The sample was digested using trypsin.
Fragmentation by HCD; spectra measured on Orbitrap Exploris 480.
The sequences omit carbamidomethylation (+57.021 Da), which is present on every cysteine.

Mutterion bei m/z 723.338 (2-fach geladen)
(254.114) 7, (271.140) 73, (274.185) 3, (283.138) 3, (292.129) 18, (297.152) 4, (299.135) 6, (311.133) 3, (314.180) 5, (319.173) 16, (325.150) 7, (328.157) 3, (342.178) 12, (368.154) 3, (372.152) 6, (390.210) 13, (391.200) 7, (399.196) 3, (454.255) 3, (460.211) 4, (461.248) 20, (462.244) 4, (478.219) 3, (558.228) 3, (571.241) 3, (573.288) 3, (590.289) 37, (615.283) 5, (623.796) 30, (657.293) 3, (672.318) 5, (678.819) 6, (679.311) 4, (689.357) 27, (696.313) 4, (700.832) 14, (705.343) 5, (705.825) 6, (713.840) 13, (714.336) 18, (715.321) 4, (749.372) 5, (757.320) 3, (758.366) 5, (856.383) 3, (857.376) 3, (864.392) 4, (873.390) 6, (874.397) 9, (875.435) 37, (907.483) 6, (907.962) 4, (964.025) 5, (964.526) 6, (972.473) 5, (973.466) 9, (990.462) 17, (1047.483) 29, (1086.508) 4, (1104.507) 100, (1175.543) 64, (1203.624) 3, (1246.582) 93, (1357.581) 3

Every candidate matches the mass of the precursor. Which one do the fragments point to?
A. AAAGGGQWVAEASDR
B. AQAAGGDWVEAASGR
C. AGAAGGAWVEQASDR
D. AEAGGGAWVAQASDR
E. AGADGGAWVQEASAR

B, sequence AQAAGGDWVEAASGR. The b and y ion matches total 3 for A, 18 for B, 6 for C, 0 for D and 3 for E.

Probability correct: 90%
Fragment annotation: 1104.507 y11; 1246.582 y13; 271.140 b3; 1175.543 y12; 875.435 y8; 590.289 y6; 623.796 y13^2; 1047.483 y10; 689.357 y7; 461.248 y5; 714.336 parent-18^2; 990.462 y9; 319.173 y3; 390.210 y4; 342.178 b4; 254.114 b3-17; 325.150 b4-17; 678.819 y14-18^2; 314.180 a4; 615.283 y13-17^2; 1086.508 y11-18; 679.311 y14-17^2; 399.196 b5; 757.320 b8; 571.241 b7; 856.383 b9